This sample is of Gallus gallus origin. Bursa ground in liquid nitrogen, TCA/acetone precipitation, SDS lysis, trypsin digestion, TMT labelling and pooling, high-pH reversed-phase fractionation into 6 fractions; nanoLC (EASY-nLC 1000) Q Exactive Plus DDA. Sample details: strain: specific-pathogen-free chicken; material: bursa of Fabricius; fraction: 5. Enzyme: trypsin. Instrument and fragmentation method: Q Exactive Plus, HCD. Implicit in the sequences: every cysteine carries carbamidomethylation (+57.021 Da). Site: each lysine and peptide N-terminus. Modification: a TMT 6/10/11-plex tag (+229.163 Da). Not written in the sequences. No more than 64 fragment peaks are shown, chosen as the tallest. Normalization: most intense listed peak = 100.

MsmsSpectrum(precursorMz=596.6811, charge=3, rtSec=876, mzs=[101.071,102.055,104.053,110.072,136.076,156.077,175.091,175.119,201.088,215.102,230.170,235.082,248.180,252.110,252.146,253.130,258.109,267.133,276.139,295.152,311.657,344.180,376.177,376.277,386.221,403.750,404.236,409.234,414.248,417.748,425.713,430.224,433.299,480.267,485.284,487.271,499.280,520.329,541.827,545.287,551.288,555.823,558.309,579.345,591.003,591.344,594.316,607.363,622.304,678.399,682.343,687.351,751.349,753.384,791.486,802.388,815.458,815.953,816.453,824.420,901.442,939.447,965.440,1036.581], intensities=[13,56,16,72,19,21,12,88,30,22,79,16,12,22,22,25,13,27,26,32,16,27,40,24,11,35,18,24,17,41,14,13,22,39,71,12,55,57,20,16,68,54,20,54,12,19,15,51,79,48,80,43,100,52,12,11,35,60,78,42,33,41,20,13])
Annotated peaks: 376.277 = y(1) | 520.329 = y(3) | 607.363 = y(4) | 678.399 = y(5) | 791.486 = y(6) | 417.748 = b(3)^2+ | 499.280 = b(4)^2+ | 555.823 = b(5)^2+ | 591.344 = b(6)^2+ | 409.234 = b(3)-NH3^2+ | 591.003 = p-NH3^3+ | 136.076 = immonium Y | 230.170 = tag ion
Leading candidate: KSCYLASGSK
ID confidence: 0.99
Formula: C70[13C]12H137N16[15N]3O22S
Calculated monoisotopic mass: 1787.0220 Da
Share of listed intensity explained: 22%
Cleavages seen: 6 of 9
Source protein: Gem nuclear organelle associated protein 5 (GEMIN5, A0A8V0YL91)
Residues: 231-240
Observed mass: 1787.021 Da